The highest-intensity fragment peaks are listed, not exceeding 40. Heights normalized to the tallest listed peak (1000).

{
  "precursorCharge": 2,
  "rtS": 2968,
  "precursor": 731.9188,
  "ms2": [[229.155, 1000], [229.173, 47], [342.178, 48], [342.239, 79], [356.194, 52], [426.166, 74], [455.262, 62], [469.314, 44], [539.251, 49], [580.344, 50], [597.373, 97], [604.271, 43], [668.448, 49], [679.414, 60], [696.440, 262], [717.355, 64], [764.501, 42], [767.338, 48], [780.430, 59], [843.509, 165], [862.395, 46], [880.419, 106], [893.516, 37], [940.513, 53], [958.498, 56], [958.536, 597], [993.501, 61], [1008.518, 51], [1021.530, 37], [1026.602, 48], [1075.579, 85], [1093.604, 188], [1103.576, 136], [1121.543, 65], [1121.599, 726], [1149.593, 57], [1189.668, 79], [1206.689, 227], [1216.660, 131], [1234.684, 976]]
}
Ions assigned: 229.155: y2; 342.239: y3; 469.314: b4; 597.373: b5; 696.440: b6; 843.509: b7; 958.536: b8; 1121.599: b9; 1234.684: b10; 580.344: b5-NH3; 679.414: b6-NH3; 668.448: a6; 1093.604: a9; 1206.689: a10; 342.178: internal NQV; 356.194: internal INQ; 426.166: internal FDY; 455.262: internal INQV; 539.251: internal FDYL
Candidate peptides:
1) LKINQVFDYLPL [99%]
Monoisotopic mass: 1461.8232 Da
Observed mass: 1461.823 Da
Stretches of unproven order: L1-N4, P11-L12

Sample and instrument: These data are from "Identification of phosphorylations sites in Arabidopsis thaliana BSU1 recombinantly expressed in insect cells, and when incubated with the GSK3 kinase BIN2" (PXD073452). Species of origin: Arabidopsis thaliana. The study maps in vitro phosphorylation sites of the Arabidopsis phosphatase BSU1 (Kelch domain, phosphatase domain and full-length protein) expressed in baculovirus-infected insect cells. The proteins were analysed alone (control) or after incubation with the GSK3 kinase BIN2 expressed in E. coli, with ATP and MgCl2. Proteolytic enzyme: chymotrypsin.